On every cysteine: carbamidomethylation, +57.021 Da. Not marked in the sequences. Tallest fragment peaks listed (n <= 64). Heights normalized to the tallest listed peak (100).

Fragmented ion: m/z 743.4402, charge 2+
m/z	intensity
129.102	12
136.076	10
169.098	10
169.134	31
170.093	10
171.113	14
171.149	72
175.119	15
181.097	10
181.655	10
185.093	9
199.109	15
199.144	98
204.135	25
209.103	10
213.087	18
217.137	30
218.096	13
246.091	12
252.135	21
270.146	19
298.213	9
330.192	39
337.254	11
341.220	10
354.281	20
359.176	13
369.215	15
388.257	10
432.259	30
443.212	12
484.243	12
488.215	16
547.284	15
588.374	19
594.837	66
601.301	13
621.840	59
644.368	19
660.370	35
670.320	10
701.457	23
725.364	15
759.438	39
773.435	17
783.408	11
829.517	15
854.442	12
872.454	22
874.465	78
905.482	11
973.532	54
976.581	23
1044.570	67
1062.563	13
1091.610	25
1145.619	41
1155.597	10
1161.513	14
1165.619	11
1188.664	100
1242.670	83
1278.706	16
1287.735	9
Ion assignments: 129.10 [y1-18], 171.15 [a2], 199.14 [b2], 204.14 [y2], 298.21 [b3], 388.26 [y4], 488.22 [int. PDFQ], 588.37 [y6], 594.84 [y11^2+], 601.30 [int. PDFQL], 644.37 [y12^2+], 701.46 [y7], 829.52 [y8], 976.58 [y9], 1091.61 [y10], 1188.66 [y11], 1287.74 [y12]
Best candidate: VVVPDFQLSLAIGK
Assignment confidence: almost certain, 99%
Molecular formula: C70H116N16O19 | Monoisotopic mass: 1484.8603 Da | Mass error: +3.8 ppm | Explained intensity: 35% | Bond coverage: 9 of 13 | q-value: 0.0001 | Protein: Transcription termination/antitermination protein NusA (nusA, P9WIV3) | Location: 292-305 | Organism: Mycobacterium tuberculosis | Observed mass: 1484.866 Da

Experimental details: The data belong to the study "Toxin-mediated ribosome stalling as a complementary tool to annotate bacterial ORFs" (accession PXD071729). The biological material was derived from Mycobacterium tuberculosis H37Rv. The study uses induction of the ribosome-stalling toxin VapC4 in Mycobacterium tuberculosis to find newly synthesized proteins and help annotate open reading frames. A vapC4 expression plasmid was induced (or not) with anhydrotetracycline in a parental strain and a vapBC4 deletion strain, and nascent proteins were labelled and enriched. Protease: trypsin. These spectra were measured on Orbitrap Eclipse.